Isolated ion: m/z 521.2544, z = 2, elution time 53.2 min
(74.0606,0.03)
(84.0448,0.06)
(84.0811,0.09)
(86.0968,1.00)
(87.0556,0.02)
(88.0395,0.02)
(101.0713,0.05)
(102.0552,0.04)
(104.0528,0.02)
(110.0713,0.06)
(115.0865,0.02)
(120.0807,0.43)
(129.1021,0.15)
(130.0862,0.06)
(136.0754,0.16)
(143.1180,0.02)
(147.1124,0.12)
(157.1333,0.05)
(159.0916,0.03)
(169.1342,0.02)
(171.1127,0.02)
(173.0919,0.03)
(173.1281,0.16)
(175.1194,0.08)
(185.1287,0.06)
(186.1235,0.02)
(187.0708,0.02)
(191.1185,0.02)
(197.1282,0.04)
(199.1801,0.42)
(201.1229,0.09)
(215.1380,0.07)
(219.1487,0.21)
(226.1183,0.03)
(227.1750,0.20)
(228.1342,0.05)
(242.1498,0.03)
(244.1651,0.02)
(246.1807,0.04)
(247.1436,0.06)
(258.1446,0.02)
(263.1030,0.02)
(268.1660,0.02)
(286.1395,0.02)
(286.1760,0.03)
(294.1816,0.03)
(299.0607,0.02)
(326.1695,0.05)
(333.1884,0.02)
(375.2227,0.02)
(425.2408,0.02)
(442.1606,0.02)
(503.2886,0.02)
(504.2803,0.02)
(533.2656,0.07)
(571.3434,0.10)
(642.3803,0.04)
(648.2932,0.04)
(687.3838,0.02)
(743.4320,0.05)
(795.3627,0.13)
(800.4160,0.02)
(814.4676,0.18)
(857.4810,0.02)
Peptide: FVFDAETGR
Match confidence: 99%
PTMs: none
Chemical formula: C47H68N12O15
Precursor error: +1.5 ppm
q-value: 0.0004
Precursor neutral mass: 1040.494 Da
Order not shown by the fragments: F1-V2, A5-E6, T7-G8
Explained peaks:
immonium T: 74.0606
immonium E-H2O: 84.0448
immonium D: 88.0395
immonium E: 102.0552
immonium F: 120.0807
y_1+: 175.1194
a_2+: 219.1487
b_2+: 247.1436
y_3+: 333.1884
y_5+: 533.2656
y_6+: 648.2932
y_7+: 795.3627

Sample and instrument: Digestion of the proteins employed trypsin. Fragment spectra were generated by HCD and measured on Q Exactive HF-X.